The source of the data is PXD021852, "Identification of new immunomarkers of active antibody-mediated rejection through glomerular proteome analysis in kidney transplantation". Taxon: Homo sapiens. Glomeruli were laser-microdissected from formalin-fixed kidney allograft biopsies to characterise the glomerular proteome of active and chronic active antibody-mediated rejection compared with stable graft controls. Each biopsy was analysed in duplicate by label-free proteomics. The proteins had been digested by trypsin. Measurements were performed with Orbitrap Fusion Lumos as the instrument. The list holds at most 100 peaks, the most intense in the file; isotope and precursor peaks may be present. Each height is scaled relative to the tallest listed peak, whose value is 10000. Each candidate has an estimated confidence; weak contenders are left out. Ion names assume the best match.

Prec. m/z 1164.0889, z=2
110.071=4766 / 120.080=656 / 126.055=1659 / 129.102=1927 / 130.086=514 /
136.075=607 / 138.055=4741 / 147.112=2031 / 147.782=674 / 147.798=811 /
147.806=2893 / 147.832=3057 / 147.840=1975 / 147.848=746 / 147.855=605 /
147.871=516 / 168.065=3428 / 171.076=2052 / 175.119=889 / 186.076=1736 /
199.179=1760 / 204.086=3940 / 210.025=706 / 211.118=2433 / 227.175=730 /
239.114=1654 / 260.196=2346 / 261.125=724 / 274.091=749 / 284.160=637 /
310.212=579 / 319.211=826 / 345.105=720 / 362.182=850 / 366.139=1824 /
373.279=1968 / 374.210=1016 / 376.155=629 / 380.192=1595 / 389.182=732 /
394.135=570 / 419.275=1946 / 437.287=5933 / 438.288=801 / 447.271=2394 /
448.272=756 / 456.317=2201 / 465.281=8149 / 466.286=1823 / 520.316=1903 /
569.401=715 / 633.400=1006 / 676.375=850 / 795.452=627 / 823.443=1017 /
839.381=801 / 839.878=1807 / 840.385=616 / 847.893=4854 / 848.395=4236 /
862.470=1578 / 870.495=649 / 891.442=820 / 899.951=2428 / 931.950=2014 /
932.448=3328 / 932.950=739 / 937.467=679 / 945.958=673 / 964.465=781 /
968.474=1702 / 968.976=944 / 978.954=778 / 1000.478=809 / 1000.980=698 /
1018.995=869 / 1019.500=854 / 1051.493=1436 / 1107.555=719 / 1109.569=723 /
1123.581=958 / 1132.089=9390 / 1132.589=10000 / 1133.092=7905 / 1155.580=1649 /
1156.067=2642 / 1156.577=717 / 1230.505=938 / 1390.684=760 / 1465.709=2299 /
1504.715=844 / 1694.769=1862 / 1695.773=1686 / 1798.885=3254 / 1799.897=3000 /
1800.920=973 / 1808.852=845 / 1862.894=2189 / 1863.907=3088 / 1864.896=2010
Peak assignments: 1132.59 [p-CH4SO(2+) 13C], 1132.09 [p-CH4SO(2+)], 465.28 [b4], 1133.09 [p-CH4SO(2+) 13C2], 437.29 [a4], 847.89 [b15(2+)], 110.07 [H immonium], 848.40 [b15(2+) 13C], 932.45 [y16(2+) 13C], 1798.89 [y16-CH4SO], 1863.91 [y16 13C], 1799.90 [y16-CH4SO 13C], 899.95 [y16-CH4SO(2+)], 447.27 [b4-H2O], 260.20 [y2], 1465.71 [b13], 456.32 [y4-CH4SO], 1862.89 [y16], 147.11 [y1], 931.95 [y16(2+)], 1864.90 [y16 13C2], 373.28 [y3], 129.10 [y1-H2O], 520.32 [y4], 1694.77 [b15], 466.29 [b4 13C], 199.18 [a2], 968.47 [y17-CH4SO(2+)], 1695.77 [b15 13C], 1155.58 [p-NH3(2+)], 862.47 [y7], 823.44 [b7], 374.21 [IM(+15.99)L internal], 633.40 [y5], 968.98 [y17-CH4SO(2+) 13C], 676.38 [b6], 1504.72 [y13], 1000.48 [y17(2+)], 839.38 [b15-NH3(2+)], 438.29 [a4 13C], 1390.68 [y12], 448.27 [b4-H2O 13C], 932.95 [y16(2+) 13C2], 227.18 [b2], 345.11 [DND internal], 569.40 [y5-CH4SO], 1000.98 [y17(2+) 13C], 120.08 [F immonium], 376.16 [DIM(+15.99) internal], 795.45 [a7], 310.21 [b3-H2O], 130.09 [y1-NH3]
Likeliest peptide: IITHPNFNGNT(+27.99)LDNDIM(+15.99)LIK
Assignment confidence: fairly confident, 85%
Molecular formula: C102H163N27O33S; Cleavages seen: 12 of 19; Source protein: Trypsin (P00761); Organism: Sus scrofa